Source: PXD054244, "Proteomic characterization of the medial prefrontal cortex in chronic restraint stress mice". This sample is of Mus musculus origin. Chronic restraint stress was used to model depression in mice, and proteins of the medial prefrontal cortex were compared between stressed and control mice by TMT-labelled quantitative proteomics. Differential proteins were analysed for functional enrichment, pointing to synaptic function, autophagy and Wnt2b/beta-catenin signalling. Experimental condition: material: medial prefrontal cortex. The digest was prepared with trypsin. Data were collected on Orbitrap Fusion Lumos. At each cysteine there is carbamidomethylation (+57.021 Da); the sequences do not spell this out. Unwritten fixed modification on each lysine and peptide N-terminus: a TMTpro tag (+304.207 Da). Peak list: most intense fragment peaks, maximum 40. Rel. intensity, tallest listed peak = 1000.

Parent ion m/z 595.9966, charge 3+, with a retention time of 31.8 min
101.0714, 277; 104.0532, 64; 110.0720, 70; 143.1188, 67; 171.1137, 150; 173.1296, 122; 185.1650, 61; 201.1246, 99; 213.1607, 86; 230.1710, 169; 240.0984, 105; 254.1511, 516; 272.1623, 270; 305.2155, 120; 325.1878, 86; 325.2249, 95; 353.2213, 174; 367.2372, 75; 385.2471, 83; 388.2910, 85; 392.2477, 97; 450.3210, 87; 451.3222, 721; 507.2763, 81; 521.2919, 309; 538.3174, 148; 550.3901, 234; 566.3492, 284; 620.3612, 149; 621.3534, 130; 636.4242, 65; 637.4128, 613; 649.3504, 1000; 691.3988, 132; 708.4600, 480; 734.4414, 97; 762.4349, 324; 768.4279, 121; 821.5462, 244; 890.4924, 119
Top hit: SEQIQQMADK, 99%
Modified residues: only the fixed ones
Formula: C63[13C]14H130N16[15N]4O25S
Calculated monoisotopic mass: 1784.9588 Da
Error: +5.1 ppm
Bond coverage: 8 of 9
Source protein: Citron Rho-interacting kinase (Cit, P49025)
Residues: 724-733
Organism: Mus musculus
Neutral mass: 1784.968 Da
Order not fixed by the main ion series: M7-A8
Explained peaks: 649.3504 is b3, 451.3222 is y1, 762.4349 is b4, 521.2919 is b2, 566.3492 is y2, 101.0714 is Q immonium, 620.3612 is y3-NH3, 621.3534 is a3, 768.4279 is y4, 305.2155 is cleaved tag, 890.4924 is b5, 392.2477 is b1, 734.4414 is a4, 104.0532 is M immonium